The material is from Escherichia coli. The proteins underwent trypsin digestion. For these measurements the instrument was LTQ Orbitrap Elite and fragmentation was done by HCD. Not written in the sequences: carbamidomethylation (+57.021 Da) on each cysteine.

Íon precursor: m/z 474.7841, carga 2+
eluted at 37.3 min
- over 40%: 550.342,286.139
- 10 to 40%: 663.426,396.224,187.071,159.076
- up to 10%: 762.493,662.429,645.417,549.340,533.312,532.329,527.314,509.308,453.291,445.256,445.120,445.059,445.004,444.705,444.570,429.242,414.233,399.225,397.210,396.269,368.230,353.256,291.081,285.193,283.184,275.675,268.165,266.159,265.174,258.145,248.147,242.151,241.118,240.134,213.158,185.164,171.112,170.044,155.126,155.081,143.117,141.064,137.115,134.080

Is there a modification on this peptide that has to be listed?
Yes, modified as follows: a heavy SILAC label on K9.

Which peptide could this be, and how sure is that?
DAVIPGLQK(+8), 99%

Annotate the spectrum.
137.115 is y1-H2O | 143.117 is internal AV-CO | 155.081 is internal PG | 155.126 is y1 | 159.076 is a2 | 171.112 is internal AV | 185.164 is internal VI-CO | 187.071 is b2 | 213.158 is internal VI | 242.151 is internal LQ | 258.145 is a3 | 265.174 is y2-H2O | 266.159 is y2-NH3 | 268.165 is internal IPG | 275.675 is y5^2+ | 283.184 is y2 | 286.139 is b3 | 396.224 is internal PGLQ | 396.269 is y3 | 399.225 is b4 | 453.291 is y4 | 533.312 is y5-NH3 | 550.342 is y5 | 663.426 is y6 | 762.493 is y7

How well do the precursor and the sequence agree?
The calculated m/z equals 474.7838; accordingly, the error equals +0.5 ppm.